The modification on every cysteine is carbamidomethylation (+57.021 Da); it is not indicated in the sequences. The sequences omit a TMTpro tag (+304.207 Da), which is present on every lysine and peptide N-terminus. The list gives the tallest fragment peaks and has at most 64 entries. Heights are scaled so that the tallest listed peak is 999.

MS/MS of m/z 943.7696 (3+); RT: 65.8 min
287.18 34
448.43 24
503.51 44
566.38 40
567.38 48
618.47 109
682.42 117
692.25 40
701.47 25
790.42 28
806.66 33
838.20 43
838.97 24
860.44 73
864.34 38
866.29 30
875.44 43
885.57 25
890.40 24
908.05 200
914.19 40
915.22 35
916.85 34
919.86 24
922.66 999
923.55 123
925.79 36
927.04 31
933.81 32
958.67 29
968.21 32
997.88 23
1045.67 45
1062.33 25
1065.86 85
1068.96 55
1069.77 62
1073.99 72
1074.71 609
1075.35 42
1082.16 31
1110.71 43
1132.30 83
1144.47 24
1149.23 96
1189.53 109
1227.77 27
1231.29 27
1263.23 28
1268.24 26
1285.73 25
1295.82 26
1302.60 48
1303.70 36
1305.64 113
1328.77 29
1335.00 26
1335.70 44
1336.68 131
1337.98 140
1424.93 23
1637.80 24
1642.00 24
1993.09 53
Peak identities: 925.79 = y11²⁺ | 1074.71 = y14²⁺ | 1132.30 = y15²⁺ | 1189.53 = y16²⁺ | 567.38 = b2 | 682.42 = b3 | 1045.67 = b14²⁺ | 890.40 = b12-H2O²⁺ | 1065.86 = y14-H2O²⁺ or y14-NH3²⁺
Best hit: M[Oxidation]DDPTVNW[Dioxidation]SNERYEECK
Match confidence: 0.25
Observed mass: 2828.287 Da

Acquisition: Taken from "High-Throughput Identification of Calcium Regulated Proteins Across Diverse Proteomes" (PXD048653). Organism(s): Homo sapiens. The sample: strain: HEK293T; material: cell lysate, soluble fraction after heating; treatment: thermal gradient 42-62 °C (PISA). Protein digestion was performed with trypsin. The fragmentation method was CID, and the measurements were made on Orbitrap Eclipse. Fragments were measured at unit resolution, so match them within 0.5 m/z.